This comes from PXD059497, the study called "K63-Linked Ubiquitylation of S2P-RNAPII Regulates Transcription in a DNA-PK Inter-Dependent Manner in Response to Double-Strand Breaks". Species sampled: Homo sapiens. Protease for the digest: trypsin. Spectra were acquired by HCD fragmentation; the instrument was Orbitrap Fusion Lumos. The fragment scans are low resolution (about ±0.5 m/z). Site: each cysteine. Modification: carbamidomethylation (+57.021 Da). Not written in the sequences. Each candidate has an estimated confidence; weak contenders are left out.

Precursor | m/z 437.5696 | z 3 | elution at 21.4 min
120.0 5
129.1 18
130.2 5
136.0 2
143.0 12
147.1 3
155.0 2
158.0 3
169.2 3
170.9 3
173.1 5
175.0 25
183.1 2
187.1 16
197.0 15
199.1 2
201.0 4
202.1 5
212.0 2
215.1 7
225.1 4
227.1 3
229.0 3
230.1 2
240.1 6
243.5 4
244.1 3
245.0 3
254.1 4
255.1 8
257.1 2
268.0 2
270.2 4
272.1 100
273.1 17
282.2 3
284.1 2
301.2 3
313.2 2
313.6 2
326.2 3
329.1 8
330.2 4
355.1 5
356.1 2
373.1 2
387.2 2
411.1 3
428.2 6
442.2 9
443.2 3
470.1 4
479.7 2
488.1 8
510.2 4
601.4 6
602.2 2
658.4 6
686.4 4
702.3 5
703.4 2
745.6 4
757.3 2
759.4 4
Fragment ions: 175.0 is y(1) | 272.1 is y(2) | 373.1 is y(3) | 187.1 is y(3)^2+ | 601.4 is y(5) | 442.2 is y(8)^2+ | 255.1 is y(2)-NH3 | 602.2 is y(5) isotope
Match: WEILPAMPTPR (very likely, 95%)
Elemental formula: C61H95N15O15S | Theoretical neutral mass: 1309.6853 Da | Explained intensity: 40% | Cleavages seen: 5 of 10 | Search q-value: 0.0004 | Source protein: Kelch domain-containing protein 8A (KLHDC8A, Q8IYD2) | Position in protein: 306-316 | Taxon: Homo sapiens | Stretches of unproven order: W1-I3, L4-A6, M7-P8